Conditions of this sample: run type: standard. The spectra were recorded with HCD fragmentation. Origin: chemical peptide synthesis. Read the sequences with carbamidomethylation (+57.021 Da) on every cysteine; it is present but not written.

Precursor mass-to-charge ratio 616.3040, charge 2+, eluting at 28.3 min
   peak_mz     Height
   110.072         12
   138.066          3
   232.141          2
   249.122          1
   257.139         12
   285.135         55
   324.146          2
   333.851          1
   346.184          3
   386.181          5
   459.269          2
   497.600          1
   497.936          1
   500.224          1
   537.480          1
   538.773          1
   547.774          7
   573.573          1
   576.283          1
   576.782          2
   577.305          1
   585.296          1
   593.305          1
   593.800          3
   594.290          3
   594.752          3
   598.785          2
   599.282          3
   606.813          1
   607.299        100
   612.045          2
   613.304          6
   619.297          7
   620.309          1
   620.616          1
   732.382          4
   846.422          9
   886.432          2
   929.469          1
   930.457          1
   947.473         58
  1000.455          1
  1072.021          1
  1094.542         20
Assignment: HFTNLCLNGR - 99%
Modifications: only the fixed ones; Chemical formula: C52H82N18O15S; Intensity explained: 89%; Bonds covered: 8 of 9; Neutral mass: 1230.593 Da; Order taken from the database: G9-R10
Annotation: y2 = 232.14, y3 = 346.18, y4 = 459.27, y5 = 619.30, y6 = 732.38, y7 = 846.42, y8 = 947.47, y9 = 1094.54, y9^2 = 547.77, b2 = 285.14, b3 = 386.18, b4 = 500.22, b5 = 613.30, b7 = 886.43, b8 = 1000.46, y8-H2O = 929.47, y8-NH3 = 930.46, y9-H2O^2 = 538.77, a2 = 257.14, precursor-H2O^2 = 607.30, int(FT) = 249.12, Imm-H = 110.07